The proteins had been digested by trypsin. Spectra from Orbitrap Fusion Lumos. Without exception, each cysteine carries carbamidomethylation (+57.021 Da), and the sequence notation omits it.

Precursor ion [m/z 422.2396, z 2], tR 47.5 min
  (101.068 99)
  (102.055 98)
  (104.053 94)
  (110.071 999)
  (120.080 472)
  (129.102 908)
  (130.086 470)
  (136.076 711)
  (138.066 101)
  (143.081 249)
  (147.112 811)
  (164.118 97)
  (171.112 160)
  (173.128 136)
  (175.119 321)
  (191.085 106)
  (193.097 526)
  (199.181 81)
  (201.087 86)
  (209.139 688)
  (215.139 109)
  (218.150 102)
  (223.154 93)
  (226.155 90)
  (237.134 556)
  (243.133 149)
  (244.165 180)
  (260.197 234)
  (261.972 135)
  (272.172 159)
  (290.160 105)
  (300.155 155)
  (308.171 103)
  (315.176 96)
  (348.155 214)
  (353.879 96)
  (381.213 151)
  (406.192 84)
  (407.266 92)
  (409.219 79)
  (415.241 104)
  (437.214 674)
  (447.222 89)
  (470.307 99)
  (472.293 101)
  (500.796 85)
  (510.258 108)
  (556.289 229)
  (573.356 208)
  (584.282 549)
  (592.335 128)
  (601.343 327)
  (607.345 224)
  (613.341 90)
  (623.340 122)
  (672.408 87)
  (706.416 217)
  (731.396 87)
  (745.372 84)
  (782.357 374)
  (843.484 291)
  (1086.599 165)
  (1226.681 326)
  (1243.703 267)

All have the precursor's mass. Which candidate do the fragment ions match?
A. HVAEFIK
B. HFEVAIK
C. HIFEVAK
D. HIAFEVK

Option A. Matching b and y ions: 9 for A, 4 for B, 3 for C and 2 for D.

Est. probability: 99%
What each peak is: 102.06 is imm(E); 110.07 is imm(H); 120.08 is imm(F); 129.10 is y1-H2O; 130.09 is y1-NH3; 147.11 is y1; 171.11 is int(VA); 201.09 is int(AE); 209.14 is a2; 237.13 is b2; 260.20 is y2; 290.16 is b3-H2O; 300.16 is int(VAE); 308.17 is b3; 348.16 is int(AEF); 407.27 is y3; 409.22 is a4; 437.21 is b4; 447.22 is int(VAEF); 556.29 is a5; 584.28 is b5; 607.35 is y5; 706.42 is y6